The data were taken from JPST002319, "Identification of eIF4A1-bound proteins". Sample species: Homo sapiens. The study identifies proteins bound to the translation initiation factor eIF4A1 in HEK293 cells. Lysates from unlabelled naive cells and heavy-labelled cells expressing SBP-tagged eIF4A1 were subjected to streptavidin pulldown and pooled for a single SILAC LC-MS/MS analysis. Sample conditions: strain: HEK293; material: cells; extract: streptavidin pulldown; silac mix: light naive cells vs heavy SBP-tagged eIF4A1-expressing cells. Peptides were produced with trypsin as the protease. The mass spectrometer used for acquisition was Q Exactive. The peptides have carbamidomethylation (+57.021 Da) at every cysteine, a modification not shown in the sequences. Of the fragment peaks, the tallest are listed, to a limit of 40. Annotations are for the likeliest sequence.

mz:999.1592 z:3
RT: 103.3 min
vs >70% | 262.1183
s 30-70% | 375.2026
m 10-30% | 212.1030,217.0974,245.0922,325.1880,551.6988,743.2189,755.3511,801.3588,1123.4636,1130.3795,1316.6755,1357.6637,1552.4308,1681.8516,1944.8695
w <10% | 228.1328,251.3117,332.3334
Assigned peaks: 1357.6637 y11, 1681.8516 y14 +PNL, 262.1183 b2 +FN, 375.2026 b3 +I, 245.0922 b2-NH3, 212.1030 internal NP, 228.1328 internal NI, 325.1880 internal PNL
Candidate: FNIIASLYDYNPNLATYMK[Label:13C(6)15N(2)]PEMWGK[Label:13C(6)15N(2)] (prob. 0.60)